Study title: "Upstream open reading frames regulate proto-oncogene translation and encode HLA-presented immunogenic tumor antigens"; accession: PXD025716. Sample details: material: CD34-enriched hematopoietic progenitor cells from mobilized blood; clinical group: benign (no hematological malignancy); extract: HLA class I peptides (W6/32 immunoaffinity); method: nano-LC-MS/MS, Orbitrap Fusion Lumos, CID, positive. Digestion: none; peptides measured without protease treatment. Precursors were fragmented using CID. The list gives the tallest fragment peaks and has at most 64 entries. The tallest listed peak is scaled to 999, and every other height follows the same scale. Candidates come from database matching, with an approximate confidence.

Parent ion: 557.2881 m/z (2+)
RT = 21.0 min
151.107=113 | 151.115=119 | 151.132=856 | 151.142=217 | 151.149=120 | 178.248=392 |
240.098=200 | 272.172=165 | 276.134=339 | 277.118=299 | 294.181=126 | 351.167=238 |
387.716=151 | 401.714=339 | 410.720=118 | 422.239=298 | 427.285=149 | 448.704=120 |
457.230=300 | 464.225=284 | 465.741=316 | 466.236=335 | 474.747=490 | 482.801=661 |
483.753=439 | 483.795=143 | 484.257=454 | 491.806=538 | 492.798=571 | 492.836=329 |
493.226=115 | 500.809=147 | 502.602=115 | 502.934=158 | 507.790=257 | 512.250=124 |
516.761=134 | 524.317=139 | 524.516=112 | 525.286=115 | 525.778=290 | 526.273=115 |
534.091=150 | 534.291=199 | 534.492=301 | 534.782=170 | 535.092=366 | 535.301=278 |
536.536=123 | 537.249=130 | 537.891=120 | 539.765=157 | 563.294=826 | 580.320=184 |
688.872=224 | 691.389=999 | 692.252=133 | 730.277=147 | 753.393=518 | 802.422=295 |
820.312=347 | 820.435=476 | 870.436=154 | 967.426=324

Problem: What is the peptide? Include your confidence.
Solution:
- SRGYVKEQF | confident, 99%

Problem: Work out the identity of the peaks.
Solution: 276.13 y2-18; 277.12 y2-17; 401.71 b7-18^2; 410.72 b7^2; 464.23 b4; 465.74 b8-18^2; 466.24 b8-17^2; 474.75 b8^2; 535.30 a5; 563.29 b5; 691.39 b6; 802.42 b7-18; 820.44 b7; 870.44 y7

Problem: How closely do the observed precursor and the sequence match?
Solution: A theoretical m/z of 557.2880 puts the error at +0.2 ppm.

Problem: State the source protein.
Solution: Small ribosomal subunit protein eS10 (RPS10, P46783), residues 54 to 62.

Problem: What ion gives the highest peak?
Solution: The ion b6 accounts for m/z 691.389: the first 6 residues (SRGYVK), charge 1+.